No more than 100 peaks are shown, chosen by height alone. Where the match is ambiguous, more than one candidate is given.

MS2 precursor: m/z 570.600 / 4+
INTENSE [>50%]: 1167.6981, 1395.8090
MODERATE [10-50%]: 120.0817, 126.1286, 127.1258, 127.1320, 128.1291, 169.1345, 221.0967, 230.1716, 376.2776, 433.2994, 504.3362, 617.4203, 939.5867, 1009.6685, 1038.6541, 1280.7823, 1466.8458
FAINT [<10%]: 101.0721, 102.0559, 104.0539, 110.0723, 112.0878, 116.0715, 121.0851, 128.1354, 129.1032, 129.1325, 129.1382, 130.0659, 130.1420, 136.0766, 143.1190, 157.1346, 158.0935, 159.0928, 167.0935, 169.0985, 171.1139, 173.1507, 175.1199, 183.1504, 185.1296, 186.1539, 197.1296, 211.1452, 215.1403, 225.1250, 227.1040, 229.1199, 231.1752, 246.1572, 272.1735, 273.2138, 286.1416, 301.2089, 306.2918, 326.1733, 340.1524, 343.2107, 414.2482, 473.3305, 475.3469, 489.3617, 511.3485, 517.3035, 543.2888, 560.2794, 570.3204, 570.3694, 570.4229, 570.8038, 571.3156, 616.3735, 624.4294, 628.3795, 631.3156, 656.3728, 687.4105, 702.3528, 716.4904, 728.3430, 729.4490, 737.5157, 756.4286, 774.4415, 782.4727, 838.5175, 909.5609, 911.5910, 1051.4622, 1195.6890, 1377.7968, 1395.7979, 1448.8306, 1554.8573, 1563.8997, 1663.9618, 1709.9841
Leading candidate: [+229.1629]-RIETPLVELDAPVIAGK[+229.1629] [very high, 99%]
Modified residues: a TMT 6/10/11-plex tag on the N-terminus and a TMT 6/10/11-plex tag on K17 | Chemical formula: C98[13C]8H181N23[15N]2O29 | Calculated mass: 2278.3666 Da | Share of listed intensity explained: 71% | Backbone bonds with an ion: 12 of 16 | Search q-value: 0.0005 | Protein match: Uracil phosphoribosyltransferase (upp, Q0KD57) | Taxon: Cupriavidus necator | Precursor neutral mass: 2278.371 Da | Order taken from the database: R1-T4, P5-L6
Peak identities: [(102.0559, "E immonium"), (112.0878, "R-NH3 immonium"), (126.1286, "tag reporter"), (127.1258, "tag reporter"), (127.1320, "tag reporter"), (128.1291, "tag reporter"), (128.1354, "tag reporter"), (129.1325, "tag reporter"), (129.1382, "tag reporter"), (130.1420, "tag reporter"), (157.1346, "int(IA-CO)"), (169.0985, "int(AP)"), (169.1345, "int(PV-CO)"), (183.1504, "int(PL-CO)"), (185.1296, "int(IA)"), (197.1296, "int(PV)"), (211.1452, "int(PL)"), (229.1199, "int(VE)"), (230.1716, "intact tag"), (231.1752, "intact tag+i"), (376.2776, "y1"), (433.2994, "y2"), (504.3362, "y3"), (617.4203, "y4"), (716.4904, "y5"), (729.4490, "b4"), (911.5910, "a6"), (939.5867, "b6"), (1038.6541, "b7"), (1167.6981, "b8"), (1280.7823, "b9"), (1377.7968, "b10-H2O"), (1395.8090, "b10"), (1448.8306, "b11-H2O"), (1466.8458, "b11"), (1563.8997, "b12")]

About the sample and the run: Derived from Cupriavidus necator H16. Recorded for this sample: strain: H16; material: cells. The proteins had been digested by trypsin. Acquisition instrument: Q Exactive. Charge deconvolution was applied to those fragments whose charge was readable.